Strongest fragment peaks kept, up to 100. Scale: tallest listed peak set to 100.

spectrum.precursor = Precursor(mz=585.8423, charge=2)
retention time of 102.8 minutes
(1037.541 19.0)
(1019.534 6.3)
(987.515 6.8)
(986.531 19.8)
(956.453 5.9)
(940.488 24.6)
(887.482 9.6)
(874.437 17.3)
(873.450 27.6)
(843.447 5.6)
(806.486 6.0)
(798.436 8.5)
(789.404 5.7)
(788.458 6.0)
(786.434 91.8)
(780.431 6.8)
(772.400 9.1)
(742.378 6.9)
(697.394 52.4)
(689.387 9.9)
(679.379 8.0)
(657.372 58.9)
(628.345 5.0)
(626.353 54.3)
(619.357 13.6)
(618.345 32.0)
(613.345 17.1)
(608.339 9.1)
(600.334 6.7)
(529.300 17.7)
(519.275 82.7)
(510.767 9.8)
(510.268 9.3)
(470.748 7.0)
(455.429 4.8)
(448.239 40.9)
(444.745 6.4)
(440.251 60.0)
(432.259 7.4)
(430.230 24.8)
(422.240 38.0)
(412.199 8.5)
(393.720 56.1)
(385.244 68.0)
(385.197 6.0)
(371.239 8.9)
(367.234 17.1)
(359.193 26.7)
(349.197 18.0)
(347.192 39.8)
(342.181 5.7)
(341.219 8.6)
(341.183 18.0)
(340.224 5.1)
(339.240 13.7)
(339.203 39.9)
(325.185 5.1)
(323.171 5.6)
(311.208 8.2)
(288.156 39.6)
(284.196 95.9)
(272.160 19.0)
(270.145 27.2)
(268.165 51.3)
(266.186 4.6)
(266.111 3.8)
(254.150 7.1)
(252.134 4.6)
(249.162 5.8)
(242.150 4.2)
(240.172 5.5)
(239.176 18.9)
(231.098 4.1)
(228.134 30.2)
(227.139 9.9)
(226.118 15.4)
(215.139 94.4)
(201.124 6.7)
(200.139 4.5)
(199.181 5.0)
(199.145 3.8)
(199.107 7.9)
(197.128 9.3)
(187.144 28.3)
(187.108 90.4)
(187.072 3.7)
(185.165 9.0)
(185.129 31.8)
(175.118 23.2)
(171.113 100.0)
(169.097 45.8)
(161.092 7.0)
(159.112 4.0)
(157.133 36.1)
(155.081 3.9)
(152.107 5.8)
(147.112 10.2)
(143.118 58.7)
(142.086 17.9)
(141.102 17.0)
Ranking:
#1 GLLTPAVATK[+58.0055]AA (favoured)
Precursor neutral mass: 1169.670 Da
Fragment ions: b2 at 171.113, b3 at 284.196, y8 at 786.434, y5 at 519.275, b4 at 385.244, int PAVAT at 440.251, a2 at 143.118, y8++ at 393.720, int PAVATK[+58.0055] at 626.353, int PAV at 268.165, y4 at 448.239, int PAVA at 339.203, y3 at 347.192, y6 at 618.345, int TPA at 270.145, int ATK[+58.0055] at 359.193, y4-H2O at 430.230, int VAT at 272.160, int ATK[+58.0055]-H2O at 341.183, b4-H2O at 367.234, y7 at 689.387, y9 at 887.482, int VAT-H2O at 254.150, y2 at 161.092, y6-H2O at 600.334, b3-H2O at 266.186, int TPA-H2O at 252.134, int AVA at 242.150

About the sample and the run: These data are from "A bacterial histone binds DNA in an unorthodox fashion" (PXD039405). Sample details: organism: Bdellovibrio bacteriovorus; material: cells; extract: whole cell extract; method: Q Exactive, HCD, 120 min gradient. Proteins were cut into peptides with trypsin. Precursor fragmentation: HCD.